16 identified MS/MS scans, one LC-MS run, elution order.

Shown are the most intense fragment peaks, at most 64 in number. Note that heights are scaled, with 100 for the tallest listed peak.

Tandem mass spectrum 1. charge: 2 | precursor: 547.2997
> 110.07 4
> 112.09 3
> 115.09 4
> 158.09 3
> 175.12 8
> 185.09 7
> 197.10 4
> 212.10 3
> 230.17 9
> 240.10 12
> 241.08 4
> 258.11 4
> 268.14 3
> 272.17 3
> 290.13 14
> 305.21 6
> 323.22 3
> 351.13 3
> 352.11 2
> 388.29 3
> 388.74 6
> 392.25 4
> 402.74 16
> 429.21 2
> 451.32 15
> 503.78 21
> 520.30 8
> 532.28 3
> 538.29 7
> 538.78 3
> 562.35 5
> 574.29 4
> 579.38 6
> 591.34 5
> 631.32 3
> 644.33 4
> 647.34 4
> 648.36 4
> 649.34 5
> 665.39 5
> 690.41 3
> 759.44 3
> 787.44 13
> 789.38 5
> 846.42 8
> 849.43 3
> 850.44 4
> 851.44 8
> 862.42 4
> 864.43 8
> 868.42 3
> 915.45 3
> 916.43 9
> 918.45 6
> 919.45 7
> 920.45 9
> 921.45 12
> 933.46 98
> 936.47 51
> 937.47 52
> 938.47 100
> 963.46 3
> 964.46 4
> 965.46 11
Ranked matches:
1) (tmtpro)-SQAGRPSS 90%
Ions assigned: 112.09 (imm. R-NH3) | 290.13 (y3) | 305.21 (whole tag) | 392.25 (b1) | 402.74 (b5²⁺) | 429.21 (y4-NH3) | 520.30 (b2) | 538.29 (prec-H2O²⁺) | 538.78 (prec-NH3²⁺) | 574.29 (y6) | 591.34 (b3) | 648.36 (b4) | 787.44 (b5-NH3)

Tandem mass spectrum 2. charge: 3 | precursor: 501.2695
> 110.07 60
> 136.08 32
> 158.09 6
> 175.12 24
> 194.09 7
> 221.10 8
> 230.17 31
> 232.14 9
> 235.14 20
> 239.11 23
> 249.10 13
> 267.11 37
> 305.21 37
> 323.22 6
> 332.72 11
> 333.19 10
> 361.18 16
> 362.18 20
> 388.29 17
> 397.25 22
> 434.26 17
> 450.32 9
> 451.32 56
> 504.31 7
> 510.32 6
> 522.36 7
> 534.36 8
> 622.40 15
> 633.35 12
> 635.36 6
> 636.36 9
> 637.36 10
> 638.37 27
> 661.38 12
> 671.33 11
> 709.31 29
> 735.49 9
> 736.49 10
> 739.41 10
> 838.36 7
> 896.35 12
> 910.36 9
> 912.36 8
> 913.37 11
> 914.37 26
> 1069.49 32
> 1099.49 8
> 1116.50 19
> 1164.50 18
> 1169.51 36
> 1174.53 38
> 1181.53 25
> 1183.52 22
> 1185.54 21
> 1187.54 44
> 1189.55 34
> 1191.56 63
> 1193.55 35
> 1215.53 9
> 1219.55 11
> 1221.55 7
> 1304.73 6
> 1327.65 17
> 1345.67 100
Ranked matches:
1) (tmtpro)-EC(cam)DEGRK(tmtpro) 90%
Ions assigned: 305.21 (whole tag) | 332.72 (y3²⁺) | 397.25 (y4²⁺) | 434.26 (b1) | 451.32 (y1) | 709.31 (b3) | 838.36 (b4)

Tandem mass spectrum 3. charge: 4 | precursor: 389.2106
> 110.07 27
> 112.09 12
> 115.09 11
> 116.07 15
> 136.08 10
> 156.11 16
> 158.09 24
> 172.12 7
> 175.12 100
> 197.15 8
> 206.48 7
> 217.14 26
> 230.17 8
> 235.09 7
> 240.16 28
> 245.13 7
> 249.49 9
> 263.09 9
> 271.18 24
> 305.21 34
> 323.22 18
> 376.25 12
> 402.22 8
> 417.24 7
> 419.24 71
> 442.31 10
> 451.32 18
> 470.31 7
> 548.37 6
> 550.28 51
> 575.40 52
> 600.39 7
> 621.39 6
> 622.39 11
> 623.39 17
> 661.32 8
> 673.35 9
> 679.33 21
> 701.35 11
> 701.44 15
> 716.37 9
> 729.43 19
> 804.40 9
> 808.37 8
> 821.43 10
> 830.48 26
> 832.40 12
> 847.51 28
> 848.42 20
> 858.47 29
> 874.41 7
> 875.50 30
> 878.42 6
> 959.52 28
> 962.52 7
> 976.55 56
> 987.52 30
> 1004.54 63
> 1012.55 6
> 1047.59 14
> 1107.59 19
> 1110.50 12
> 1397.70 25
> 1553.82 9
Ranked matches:
1) (tmtpro)-RREEEMMIR 99%
Ions assigned: 112.09 (imm. R-NH3) | 158.09 (y1-NH3) | 175.12 (y1) | 206.48 (b2³⁺) | 217.14 (int MI-CO) | 235.09 (int MM-CO) | 245.13 (int MI) | 249.49 (b3³⁺) | 263.09 (int MM) | 271.18 (y2-NH3) | 305.21 (whole tag) | 402.22 (y3-NH3) | 419.24 (y3) | 550.28 (y4) | 600.39 (b2-NH3) | 661.32 (y5-H2O) | 679.33 (y5) | 729.43 (b3-NH3) | 808.37 (y6) | 847.51 (a4) | 858.47 (b4-NH3) | 875.50 (b4) | 976.55 (a5) | 987.52 (b5-NH3) | 1004.54 (b5) | 1553.82 (prec)

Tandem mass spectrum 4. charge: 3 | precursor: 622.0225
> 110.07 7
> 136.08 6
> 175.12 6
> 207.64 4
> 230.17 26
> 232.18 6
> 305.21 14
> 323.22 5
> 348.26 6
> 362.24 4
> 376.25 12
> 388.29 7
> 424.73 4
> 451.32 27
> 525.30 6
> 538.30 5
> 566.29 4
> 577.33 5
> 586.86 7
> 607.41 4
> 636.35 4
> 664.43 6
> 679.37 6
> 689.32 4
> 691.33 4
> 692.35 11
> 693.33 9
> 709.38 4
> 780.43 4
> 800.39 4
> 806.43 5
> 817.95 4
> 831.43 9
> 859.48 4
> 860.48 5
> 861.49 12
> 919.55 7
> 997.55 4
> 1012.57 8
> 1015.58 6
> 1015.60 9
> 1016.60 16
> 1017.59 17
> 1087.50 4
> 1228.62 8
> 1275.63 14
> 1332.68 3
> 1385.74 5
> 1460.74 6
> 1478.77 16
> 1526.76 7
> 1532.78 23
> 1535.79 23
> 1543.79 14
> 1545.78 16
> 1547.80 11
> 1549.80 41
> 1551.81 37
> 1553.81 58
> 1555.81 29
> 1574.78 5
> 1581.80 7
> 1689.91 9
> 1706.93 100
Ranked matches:
1) (tmtpro)-ASNDRPPGTGGVK(tmtpro) 90%
Ions assigned: 305.21 (whole tag) | 348.26 (a1) | 376.25 (b1) | 424.73 (b5²⁺) | 451.32 (y1) | 577.33 (b3) | 586.86 (y9²⁺) | 607.41 (y3) | 664.43 (y4) | 692.35 (b4) | 831.43 (b5-NH3) | 919.55 (y7) | 1016.60 (y8)

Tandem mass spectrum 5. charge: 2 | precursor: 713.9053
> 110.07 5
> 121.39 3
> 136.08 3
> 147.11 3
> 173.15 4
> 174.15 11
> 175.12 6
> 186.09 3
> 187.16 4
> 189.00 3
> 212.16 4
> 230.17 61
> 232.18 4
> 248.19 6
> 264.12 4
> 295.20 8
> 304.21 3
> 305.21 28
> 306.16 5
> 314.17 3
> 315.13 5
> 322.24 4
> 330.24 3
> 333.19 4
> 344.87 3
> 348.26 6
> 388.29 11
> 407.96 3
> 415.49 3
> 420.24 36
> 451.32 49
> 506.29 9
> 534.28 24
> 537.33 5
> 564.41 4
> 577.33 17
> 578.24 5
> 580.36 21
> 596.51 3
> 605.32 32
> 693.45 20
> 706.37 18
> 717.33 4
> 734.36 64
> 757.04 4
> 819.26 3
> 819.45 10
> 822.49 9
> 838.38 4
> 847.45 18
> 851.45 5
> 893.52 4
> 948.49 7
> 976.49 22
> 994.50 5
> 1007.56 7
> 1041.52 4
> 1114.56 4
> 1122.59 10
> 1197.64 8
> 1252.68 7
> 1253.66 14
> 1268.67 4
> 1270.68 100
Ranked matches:
1) (tmtpro)-DNAELEK(tmtpro) 99%
Ions assigned: 186.09 (int NA) | 305.21 (whole tag) | 314.17 (int AEL) | 315.13 (int NAE) | 420.24 (b1) | 451.32 (y1) | 506.29 (a2) | 534.28 (b2) | 577.33 (a3) | 580.36 (y2) | 605.32 (b3) | 693.45 (y3) | 706.37 (a4) | 717.33 (b4-NH3) | 734.36 (b4) | 819.45 (a5) | 822.49 (y4) | 847.45 (b5) | 893.52 (y5) | 948.49 (a6) | 976.49 (b6) | 1007.56 (y6)

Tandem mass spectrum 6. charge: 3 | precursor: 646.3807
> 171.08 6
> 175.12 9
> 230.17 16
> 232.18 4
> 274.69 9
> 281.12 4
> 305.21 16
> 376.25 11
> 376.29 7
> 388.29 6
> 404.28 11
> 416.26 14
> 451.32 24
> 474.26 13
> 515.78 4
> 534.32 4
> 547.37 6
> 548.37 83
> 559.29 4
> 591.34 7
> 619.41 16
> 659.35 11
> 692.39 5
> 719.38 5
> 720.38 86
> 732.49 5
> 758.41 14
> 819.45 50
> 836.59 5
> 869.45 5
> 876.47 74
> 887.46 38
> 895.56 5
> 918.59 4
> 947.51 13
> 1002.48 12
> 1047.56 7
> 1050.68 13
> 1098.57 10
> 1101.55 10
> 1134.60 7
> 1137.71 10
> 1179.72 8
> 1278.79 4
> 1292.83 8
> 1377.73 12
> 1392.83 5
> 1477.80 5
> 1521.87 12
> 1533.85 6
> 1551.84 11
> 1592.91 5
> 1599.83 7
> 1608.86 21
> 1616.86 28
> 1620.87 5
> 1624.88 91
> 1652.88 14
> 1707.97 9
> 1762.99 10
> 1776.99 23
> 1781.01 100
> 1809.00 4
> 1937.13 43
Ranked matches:
1) (tmtpro)-VK(tmtpro)VDEVGGEALGR 99%
Ions assigned: 175.12 (y1) | 305.21 (whole tag) | 376.29 (a1) | 404.28 (b1) | 416.26 (y4) | 659.35 (y7) | 758.41 (y8) | 836.59 (b2) | 869.45 (y9-H2O) | 887.46 (y9) | 1002.48 (y10) | 1050.68 (b4) | 1101.55 (y11) | 1179.72 (b5) | 1278.79 (b6) | 1392.83 (b8) | 1521.87 (b9) | 1533.85 (y12) | 1592.91 (b10) | 1937.13 (prec)

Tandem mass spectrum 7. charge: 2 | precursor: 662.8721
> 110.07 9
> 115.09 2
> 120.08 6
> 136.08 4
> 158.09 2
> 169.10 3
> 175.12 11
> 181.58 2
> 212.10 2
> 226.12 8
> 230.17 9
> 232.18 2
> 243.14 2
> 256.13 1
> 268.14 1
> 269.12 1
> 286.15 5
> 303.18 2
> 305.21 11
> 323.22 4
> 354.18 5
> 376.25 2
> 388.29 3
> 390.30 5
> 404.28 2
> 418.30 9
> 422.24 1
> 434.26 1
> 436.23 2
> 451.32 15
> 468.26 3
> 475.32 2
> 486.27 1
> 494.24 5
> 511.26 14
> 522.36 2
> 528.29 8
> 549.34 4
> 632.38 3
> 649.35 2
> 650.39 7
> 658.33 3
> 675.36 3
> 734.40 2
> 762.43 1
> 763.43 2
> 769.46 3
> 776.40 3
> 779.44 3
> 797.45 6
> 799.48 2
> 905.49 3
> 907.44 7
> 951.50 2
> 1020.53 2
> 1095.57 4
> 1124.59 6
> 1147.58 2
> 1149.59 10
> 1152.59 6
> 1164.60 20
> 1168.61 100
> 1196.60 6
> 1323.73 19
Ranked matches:
1) (tmtpro)-IMTFPQQR 99%
Ions assigned: 120.08 (imm. F) | 158.09 (y1-NH3) | 175.12 (y1) | 286.15 (y2-NH3) | 303.18 (y2) | 305.21 (whole tag) | 354.18 (int PQQ) | 390.30 (a1) | 418.30 (b1) | 511.26 (y4-NH3) | 528.29 (y4) | 549.34 (b2) | 632.38 (b3-H2O) | 650.39 (b3) | 658.33 (y5-NH3) | 675.36 (y5) | 769.46 (a4) | 776.40 (y6) | 779.44 (b4-H2O) | 797.45 (b4) | 907.44 (y7)

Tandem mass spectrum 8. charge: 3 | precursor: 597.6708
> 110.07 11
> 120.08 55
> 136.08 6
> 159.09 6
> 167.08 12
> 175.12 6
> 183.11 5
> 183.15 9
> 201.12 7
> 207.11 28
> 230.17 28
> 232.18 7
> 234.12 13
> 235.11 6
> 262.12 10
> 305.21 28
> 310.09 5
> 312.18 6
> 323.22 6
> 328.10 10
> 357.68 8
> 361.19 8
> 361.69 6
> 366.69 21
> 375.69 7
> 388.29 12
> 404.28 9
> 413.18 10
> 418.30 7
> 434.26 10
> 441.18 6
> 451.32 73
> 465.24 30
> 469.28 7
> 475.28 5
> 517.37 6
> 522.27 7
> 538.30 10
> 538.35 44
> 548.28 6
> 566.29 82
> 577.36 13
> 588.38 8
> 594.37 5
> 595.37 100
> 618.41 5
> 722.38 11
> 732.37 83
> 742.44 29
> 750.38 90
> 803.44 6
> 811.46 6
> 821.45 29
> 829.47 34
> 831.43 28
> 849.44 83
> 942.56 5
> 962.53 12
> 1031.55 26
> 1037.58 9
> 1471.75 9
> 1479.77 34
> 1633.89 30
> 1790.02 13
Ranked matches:
1) (tmtpro)-C(cam)TPSVISFGSK(tmtpro) 99%
Ions assigned: 120.08 (imm. F) | 183.11 (int IS-H2O) | 201.12 (int IS) | 207.11 (int SF-CO) | 235.11 (int SF) | 305.21 (whole tag) | 451.32 (y1) | 465.24 (b1) | 538.30 (a2) | 538.35 (y2) | 548.28 (b2-H2O) | 566.29 (b2) | 577.36 (y3-H2O) | 595.37 (y3) | 722.38 (a4) | 732.37 (b4-H2O) | 742.44 (y4) | 750.38 (b4) | 811.46 (y5-H2O) | 821.45 (a5) | 829.47 (y5) | 831.43 (b5-H2O) | 849.44 (b5) | 942.56 (y6) | 962.53 (b6) | 1031.55 (b7-H2O)

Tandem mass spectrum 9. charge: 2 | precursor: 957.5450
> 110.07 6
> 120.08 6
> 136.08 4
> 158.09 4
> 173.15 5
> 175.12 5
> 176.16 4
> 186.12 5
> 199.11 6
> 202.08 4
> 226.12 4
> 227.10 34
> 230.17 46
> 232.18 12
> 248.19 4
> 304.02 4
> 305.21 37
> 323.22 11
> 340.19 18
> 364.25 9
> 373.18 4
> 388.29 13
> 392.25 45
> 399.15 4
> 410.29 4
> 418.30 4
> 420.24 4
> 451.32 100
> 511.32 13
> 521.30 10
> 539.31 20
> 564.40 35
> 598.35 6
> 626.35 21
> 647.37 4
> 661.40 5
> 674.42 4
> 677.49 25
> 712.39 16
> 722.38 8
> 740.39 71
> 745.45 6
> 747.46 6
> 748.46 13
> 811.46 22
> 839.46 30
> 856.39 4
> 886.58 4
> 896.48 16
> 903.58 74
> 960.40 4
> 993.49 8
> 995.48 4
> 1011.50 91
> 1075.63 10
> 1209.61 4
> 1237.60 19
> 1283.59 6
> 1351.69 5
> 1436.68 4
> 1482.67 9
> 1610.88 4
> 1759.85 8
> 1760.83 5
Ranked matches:
1) (tmtpro)-SFSNVGDPEIIK(tmtpro) 99%
Ions assigned: 120.08 (imm. F) | 199.11 (int PE-CO) | 202.08 (int SN) | 227.10 (int PE) | 305.21 (whole tag) | 340.19 (int PEI) | 364.25 (a1) | 392.25 (b1) | 399.15 (int GDPE) | 451.32 (y1) | 511.32 (a2) | 521.30 (b2-H2O) | 539.31 (b2) | 564.40 (y2) | 598.35 (a3) | 626.35 (b3) | 677.49 (y3) | 712.39 (a4) | 722.38 (b4-H2O) | 740.39 (b4) | 811.46 (a5) | 839.46 (b5) | 896.48 (b6) | 903.58 (y5) | 993.49 (b7-H2O) | 1011.50 (b7) | 1075.63 (y7) | 1209.61 (a9) | 1237.60 (b9)

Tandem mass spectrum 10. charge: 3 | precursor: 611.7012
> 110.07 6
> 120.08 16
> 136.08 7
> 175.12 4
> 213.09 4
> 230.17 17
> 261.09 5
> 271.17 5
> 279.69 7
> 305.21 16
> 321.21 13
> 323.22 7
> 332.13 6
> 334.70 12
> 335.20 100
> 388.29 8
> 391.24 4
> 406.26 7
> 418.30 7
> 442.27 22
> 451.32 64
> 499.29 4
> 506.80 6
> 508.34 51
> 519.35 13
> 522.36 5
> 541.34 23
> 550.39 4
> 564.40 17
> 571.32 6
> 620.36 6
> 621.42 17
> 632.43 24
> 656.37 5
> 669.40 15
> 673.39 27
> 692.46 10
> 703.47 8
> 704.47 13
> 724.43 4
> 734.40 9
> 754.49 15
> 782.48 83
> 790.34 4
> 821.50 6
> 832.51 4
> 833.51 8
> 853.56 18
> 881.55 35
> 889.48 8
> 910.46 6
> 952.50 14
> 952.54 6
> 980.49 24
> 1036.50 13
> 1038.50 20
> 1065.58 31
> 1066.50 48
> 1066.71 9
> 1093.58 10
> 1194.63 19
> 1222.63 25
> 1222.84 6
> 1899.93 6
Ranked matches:
1) (tmtpro)-HVQLVMEAIGK(tmtpro) 99%
Ions assigned: 110.07 (imm. H) | 261.09 (int ME) | 271.17 (b2²⁺) | 305.21 (whole tag) | 332.13 (int MEA) | 335.20 (b3²⁺) | 442.27 (b1) | 451.32 (y1) | 506.80 (b6²⁺) | 508.34 (y2) | 541.34 (b2) | 571.32 (b7²⁺) | 621.42 (y3) | 669.40 (b3) | 692.46 (y4) | 754.49 (a4) | 782.48 (b4) | 821.50 (y5) | 853.56 (a5) | 881.55 (b5) | 952.54 (y6)

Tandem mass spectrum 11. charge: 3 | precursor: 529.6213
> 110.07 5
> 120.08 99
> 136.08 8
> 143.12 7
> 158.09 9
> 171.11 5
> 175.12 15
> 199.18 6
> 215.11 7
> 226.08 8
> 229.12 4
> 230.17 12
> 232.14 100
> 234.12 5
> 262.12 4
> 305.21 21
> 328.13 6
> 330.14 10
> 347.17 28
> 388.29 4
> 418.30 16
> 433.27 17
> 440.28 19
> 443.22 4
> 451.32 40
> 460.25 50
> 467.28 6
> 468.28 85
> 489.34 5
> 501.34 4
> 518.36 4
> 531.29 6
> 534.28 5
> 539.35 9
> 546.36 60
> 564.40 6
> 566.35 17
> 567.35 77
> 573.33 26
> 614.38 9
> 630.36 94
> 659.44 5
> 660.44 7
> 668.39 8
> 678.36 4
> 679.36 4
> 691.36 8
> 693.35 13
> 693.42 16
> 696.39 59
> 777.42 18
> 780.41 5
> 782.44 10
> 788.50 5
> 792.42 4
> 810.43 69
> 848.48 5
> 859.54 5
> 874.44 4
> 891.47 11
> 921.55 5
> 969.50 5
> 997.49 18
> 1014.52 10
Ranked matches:
1) (tmtpro)-YVENFGLIDGR 99%
Ions assigned: 120.08 (imm. F) | 136.08 (imm. Y) | 143.12 (int GL-CO) | 158.09 (y1-NH3) | 171.11 (int GL) | 175.12 (y1) | 215.11 (y2-NH3) | 229.12 (int VE) | 232.14 (y2) | 234.12 (int NF-CO) | 262.12 (int NF) | 305.21 (whole tag) | 330.14 (y3-NH3) | 347.17 (y3) | 440.28 (a1) | 443.22 (y4-NH3) | 460.25 (y4) | 468.28 (b1) | 539.35 (a2) | 567.35 (b2) | 573.33 (y5) | 630.36 (y6) | 668.39 (a3) | 696.39 (b3) | 777.42 (y7) | 782.44 (a4) | 792.42 (b4-H2O) | 810.43 (b4) | 874.44 (y8-NH3) | 891.47 (y8) | 997.49 (b6-NH3) | 1014.52 (b6)

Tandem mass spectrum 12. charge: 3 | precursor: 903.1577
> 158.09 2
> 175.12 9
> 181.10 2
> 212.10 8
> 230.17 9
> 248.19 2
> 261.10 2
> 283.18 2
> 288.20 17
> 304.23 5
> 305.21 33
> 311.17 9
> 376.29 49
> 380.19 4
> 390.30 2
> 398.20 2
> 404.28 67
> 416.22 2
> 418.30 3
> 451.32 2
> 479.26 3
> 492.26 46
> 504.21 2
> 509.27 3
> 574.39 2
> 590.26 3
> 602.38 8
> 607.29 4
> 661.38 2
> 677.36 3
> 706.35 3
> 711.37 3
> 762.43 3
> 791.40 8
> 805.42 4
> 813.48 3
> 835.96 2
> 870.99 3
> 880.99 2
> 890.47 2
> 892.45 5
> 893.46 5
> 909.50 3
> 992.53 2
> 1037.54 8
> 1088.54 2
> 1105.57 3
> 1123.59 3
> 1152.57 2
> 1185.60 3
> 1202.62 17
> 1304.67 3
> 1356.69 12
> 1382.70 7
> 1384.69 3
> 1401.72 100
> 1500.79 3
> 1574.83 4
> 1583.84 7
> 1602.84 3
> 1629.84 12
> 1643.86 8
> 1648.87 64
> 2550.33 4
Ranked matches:
1) (tmtpro)-INETFVDK(tmtpro)DFVPYQDIR 90%
Ions assigned: 158.09 (y1-NH3) | 175.12 (y1) | 288.20 (y2) | 305.21 (whole tag) | 390.30 (a1) | 418.30 (b1) | 661.38 (b3) | 762.43 (b4) | 791.40 (y6) | 835.96 (b9²⁺) | 890.47 (y7) | 909.50 (b5) | 1037.54 (y8) | 1123.59 (b7) | 1152.57 (y9)

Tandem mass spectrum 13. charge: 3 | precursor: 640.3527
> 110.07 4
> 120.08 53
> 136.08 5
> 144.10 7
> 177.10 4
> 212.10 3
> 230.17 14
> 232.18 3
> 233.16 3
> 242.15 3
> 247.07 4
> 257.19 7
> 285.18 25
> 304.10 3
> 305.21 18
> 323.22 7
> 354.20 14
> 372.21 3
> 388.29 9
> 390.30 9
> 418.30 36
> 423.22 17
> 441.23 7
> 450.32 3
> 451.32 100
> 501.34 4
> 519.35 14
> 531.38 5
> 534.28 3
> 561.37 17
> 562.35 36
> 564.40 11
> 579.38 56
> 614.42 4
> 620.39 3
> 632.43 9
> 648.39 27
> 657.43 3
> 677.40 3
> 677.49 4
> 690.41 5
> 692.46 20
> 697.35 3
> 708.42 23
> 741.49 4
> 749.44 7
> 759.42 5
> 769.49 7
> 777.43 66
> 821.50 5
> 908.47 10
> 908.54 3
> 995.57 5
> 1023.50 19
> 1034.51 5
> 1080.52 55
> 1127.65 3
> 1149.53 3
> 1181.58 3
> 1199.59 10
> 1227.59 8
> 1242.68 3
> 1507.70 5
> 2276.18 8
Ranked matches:
1) (tmtpro)-ITEEMDGFLQK(tmtpro) 99%
Ions assigned: 120.08 (imm. F) | 242.15 (int LQ) | 247.07 (int MD) | 304.10 (int MDG) | 305.21 (whole tag) | 390.30 (a1) | 418.30 (b1) | 451.32 (y1) | 501.34 (b2-H2O) | 519.35 (b2) | 561.37 (y2-H2O) | 562.35 (y2-NH3) | 579.38 (y2) | 620.39 (a3) | 648.39 (b3) | 692.46 (y3) | 749.44 (a4) | 759.42 (b4-H2O) | 777.43 (b4) | 908.47 (b5) | 1023.50 (b6) | 1080.52 (b7) | 1199.59 (a8) | 1227.59 (b8)

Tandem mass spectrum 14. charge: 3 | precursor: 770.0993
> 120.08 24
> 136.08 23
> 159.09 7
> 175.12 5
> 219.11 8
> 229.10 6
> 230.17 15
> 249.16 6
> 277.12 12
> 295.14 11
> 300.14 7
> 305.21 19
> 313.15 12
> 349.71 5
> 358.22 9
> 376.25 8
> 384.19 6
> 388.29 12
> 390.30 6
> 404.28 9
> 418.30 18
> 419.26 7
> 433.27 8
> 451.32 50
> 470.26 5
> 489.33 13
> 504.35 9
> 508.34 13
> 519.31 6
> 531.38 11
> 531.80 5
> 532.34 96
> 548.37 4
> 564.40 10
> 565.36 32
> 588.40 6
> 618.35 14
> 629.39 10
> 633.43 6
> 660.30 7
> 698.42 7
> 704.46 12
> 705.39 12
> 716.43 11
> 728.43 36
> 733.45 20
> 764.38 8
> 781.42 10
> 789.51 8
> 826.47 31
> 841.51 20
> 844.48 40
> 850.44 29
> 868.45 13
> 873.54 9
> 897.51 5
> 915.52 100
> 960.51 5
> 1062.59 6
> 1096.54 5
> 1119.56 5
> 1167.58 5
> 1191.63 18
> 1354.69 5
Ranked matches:
1) (tmtpro)-GGLPSQAFEYILYNK(tmtpro) 99%
Ions assigned: 120.08 (imm. F) | 136.08 (imm. Y) | 219.11 (int AF) | 277.12 (int FE) | 295.14 (int PSQ-H2O) | 305.21 (whole tag) | 313.15 (int PSQ) | 384.19 (int PSQA) | 419.26 (b2) | 451.32 (y1) | 504.35 (a3) | 532.34 (b3) | 565.36 (y2) | 629.39 (b4) | 660.30 (int PSQAFE) | 698.42 (b5-H2O) | 716.43 (b5) | 728.43 (y3) | 826.47 (b6-H2O) | 841.51 (y4) | 844.48 (b6) | 897.51 (b7-H2O) | 915.52 (b7) | 1062.59 (b8) | 1191.63 (b9) | 1354.69 (b10)

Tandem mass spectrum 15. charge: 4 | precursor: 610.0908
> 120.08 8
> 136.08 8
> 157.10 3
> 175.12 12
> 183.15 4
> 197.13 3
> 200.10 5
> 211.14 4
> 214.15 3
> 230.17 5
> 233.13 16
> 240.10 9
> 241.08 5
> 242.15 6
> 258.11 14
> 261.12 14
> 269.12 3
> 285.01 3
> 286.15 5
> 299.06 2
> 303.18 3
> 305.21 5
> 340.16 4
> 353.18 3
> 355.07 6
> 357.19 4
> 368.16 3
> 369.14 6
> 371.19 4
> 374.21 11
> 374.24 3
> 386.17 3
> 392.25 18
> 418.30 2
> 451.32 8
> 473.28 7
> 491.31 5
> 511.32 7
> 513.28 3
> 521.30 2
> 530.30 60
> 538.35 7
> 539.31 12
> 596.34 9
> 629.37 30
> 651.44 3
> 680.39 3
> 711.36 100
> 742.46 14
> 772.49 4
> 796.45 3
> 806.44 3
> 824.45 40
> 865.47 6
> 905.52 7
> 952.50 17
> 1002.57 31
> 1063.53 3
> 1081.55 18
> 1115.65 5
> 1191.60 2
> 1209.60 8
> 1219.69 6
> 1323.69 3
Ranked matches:
1) (tmtpro)-SFGDLQEQILPYLVGVAQR 99%
Ions assigned: 120.08 (imm. F) | 136.08 (imm. Y) | 157.10 (int VG) | 175.12 (y1) | 183.15 (int LP-CO) | 200.10 (int AQ) | 211.14 (int LP) | 214.15 (int LQ-CO) | 233.13 (int PY-CO) | 240.10 (int QE-H2O) | 242.15 (int LQ) | 258.11 (int QE) | 261.12 (int PY) | 286.15 (y2-NH3) | 303.18 (y2) | 305.21 (whole tag) | 353.18 (int LQE-H2O) | 357.19 (y3-NH3) | 368.16 (int QEQ-H2O) | 371.19 (int LQE) | 374.21 (y3) | 386.17 (int QEQ) | 392.25 (b1) | 473.28 (y4) | 511.32 (a2) | 513.28 (y5-NH3) | 521.30 (b2-H2O) | 530.30 (y5) | 539.31 (b2) | 596.34 (b3) | 629.37 (y6) | 711.36 (b4) | 742.46 (y7) | 796.45 (a5) | 806.44 (b5-H2O) | 824.45 (b5) | 905.52 (y8) | 952.50 (b6) | 1002.57 (y9) | 1063.53 (b7-H2O) | 1081.55 (b7) | 1115.65 (y10) | 1191.60 (b8-H2O) | 1209.60 (b8)

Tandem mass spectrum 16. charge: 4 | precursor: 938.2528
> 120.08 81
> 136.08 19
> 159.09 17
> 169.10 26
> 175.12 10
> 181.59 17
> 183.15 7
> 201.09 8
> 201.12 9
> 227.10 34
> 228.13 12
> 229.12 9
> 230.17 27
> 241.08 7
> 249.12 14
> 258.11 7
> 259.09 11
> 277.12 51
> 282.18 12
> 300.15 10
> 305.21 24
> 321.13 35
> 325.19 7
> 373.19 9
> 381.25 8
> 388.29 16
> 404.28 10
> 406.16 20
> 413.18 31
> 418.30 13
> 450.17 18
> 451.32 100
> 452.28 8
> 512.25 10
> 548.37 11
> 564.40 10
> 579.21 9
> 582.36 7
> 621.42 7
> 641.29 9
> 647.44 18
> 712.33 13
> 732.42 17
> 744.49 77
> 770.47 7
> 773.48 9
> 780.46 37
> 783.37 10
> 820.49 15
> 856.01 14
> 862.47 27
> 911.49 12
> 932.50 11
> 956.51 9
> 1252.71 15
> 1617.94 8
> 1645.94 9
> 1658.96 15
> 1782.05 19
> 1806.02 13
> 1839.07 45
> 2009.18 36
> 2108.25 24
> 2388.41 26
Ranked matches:
1) (ac)-MFEEPEWVEAAPAIVGLGAATAQVRPATAPPVK(tmtpro) 90%
Ions assigned: 120.08 (imm. F) | 159.09 (imm. W) | 169.10 (int AP) | 201.09 (int EA) | 201.12 (int VE-CO) | 227.10 (int EP) | 228.13 (int QV) | 229.12 (int VE) | 241.08 (int EE-H2O) | 249.12 (int FE-CO) | 259.09 (int EE) | 277.12 (int FE) | 282.18 (int PAI) | 300.15 (int VEA) | 305.21 (whole tag) | 321.13 (b2) | 381.25 (int PAIV) | 406.16 (int FEE) | 413.18 (int PEW) | 450.17 (b3) | 451.32 (y1) | 512.25 (int PEWV) | 579.21 (b4) | 641.29 (int PEWVE) | 647.44 (y3) | 712.33 (int PEWVEA) | 744.49 (y4) | 820.49 (y13²⁺) | 856.01 (y14²⁺) | 1782.05 (y15) | 1839.07 (y16) | 2009.18 (y18) | 2108.25 (y19)

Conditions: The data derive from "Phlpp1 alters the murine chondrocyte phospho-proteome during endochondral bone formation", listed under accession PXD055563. Source species: Mus musculus. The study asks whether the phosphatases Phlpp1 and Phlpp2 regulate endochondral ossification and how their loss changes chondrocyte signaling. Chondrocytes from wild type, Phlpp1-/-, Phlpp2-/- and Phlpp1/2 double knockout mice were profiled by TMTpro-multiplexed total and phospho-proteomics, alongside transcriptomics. The sample: material: chondrocytes; extract: total protein (unenriched); fraction: 04. The peptides result from digestion with trypsin. Run on Orbitrap Fusion Lumos.